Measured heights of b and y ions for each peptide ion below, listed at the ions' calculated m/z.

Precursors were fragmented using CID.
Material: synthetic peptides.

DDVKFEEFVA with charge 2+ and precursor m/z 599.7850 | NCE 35
189.12 10 y2
330.13 20 b3
336.19 10 y3
458.22 30 b4
465.23 20 y4
505.73 210 b8 2+
542.27 50 y9 2+
555.26 999 b9 2+
734.34 30 b6
741.35 10 y6
863.38 60 b7
869.44 20 y7
1010.45 320 b8

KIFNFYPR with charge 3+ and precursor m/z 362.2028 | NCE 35
136.59 220 y2 2+
175.12 20 y1
218.12 50 y3 2+
242.19 10 b2
252.15 20 b4 2+
272.17 999 y2
291.66 80 y4 2+
325.69 100 b5 2+
348.68 40 y5 2+
389.25 20 b3
407.22 589 b6 2+
422.21 30 y6 2+
435.24 460 y3
478.75 20 y7 2+
503.30 230 b4
582.30 20 y4
650.37 360 b5

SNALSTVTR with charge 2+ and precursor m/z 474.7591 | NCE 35
175.12 170 y1
202.08 280 b2
273.12 440 b3
276.17 120 y2
282.16 30 y5 2+
338.70 80 y6 2+
374.22 30 y7 2+
375.24 260 y3
386.20 420 b4
431.24 40 y8 2+
563.31 999 y5
574.28 70 b6
673.35 30 b7
676.40 400 y6
747.44 300 y7
774.40 80 b8